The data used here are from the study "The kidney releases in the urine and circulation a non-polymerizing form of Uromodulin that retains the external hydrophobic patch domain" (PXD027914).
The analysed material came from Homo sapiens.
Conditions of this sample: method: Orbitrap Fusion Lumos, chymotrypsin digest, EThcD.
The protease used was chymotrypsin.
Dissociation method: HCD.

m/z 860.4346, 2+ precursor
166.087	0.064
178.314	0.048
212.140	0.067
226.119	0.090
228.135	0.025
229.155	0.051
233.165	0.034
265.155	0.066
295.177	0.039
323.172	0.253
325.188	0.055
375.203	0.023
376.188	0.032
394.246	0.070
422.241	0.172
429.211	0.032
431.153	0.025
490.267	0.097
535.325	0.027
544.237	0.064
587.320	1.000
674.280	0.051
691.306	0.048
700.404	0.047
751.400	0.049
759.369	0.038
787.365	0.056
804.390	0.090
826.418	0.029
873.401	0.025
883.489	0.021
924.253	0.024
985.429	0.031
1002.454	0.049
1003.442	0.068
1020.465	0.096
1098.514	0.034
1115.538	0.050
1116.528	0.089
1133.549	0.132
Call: FLDSNNISELPPQVF
Reliability: very strong, 99%
Alternative assignments: none found
Modifications: none; Molecular formula: C79H118N18O25; Theoretical neutral mass: 1718.8516 Da; Precursor mass error: +1.8 ppm; From protein: Carboxypeptidase N subunit 2 (CPN2, P22792); Protein positions: 223-237; Organism: Homo sapiens; Neutral mass: 1718.855 Da
Ions assigned:
166.087  y1
226.119  internal PQ
228.135  internal NI
233.165  a2
265.155  y2
323.172  internal PPQ
325.188  internal PQV
375.203  y3-H2O
376.188  b3
422.241  internal PPQV
429.211  internal SNNI
431.153  internal DSNN
490.267  y4
587.320  y5
674.280  b6-NH3
691.306  b6
700.404  y6
787.365  b7-NH3
804.390  b7
1002.454  b9-H2O
1003.442  b9-NH3
1020.465  b9
1115.538  b10-H2O
1116.528  b10-NH3
1133.549  b10